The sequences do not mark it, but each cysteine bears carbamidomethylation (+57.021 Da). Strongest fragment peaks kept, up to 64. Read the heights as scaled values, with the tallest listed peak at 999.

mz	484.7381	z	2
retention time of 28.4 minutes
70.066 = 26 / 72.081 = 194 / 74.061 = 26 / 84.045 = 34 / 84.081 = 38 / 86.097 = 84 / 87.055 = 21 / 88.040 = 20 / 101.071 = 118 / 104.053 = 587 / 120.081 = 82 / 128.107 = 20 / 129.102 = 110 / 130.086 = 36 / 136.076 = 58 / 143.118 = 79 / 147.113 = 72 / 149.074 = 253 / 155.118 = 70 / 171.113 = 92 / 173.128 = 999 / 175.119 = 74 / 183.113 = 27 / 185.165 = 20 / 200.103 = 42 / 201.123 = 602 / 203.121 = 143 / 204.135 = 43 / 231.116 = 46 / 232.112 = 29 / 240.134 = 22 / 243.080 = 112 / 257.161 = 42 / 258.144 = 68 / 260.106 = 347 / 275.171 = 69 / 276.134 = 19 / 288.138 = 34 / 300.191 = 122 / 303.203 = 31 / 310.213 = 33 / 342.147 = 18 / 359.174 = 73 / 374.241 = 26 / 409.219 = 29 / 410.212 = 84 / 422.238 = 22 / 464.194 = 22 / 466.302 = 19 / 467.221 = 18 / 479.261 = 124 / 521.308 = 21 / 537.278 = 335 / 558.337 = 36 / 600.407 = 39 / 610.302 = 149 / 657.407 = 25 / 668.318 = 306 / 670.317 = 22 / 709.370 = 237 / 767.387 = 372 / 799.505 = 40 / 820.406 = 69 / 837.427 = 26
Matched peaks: 147.113: y1 +K, 275.171: y2 +Q, 422.238: y3 +F, 479.261: y4 +G, 240.134: y4++, 610.302: y5 +M, 709.370: y6 +V, 837.427: y7 +Q, 260.106: b2 +MQ, 359.174: b3 +V, 129.102: y1-H2O, 130.086: y1-NH3, 257.161: y2-H2O, 258.144: y2-NH3, 820.406: y7-NH3, 243.080: b2-NH3, 342.147: b3-NH3, 232.112: a2, 288.138: internal VMG, 464.194: internal MGFQ, 72.081: imm V, 84.045: imm Q-NH3, 84.081: imm K-NH3, 101.071: imm Q, 104.053: imm M, 120.081: imm F
Interpretation: MQVMGFQK
Reliability: confident
Could also be: none close
Modified residues: none
Error: -0.3 ppm
Matched intensity: 39%
Backbone bonds with an ion: 7 of 7
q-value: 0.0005
Protein: Uncharacterized protein (PSYICH_LOCUS1754, A0A9P0CJC7)
Position in protein: 286-293
Observed mass: 967.462 Da
Termini: one end was not made by the enzyme
Order not shown by the fragments: none

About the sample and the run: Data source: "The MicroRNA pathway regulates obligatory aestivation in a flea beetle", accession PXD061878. The material is from Psylliodes chrysocephalus. Sample conditions: material: whole body, adult females (pool of 4). Protein digestion was performed with trypsin. Instrument used: Q Exactive. Fragmentation used: HCD.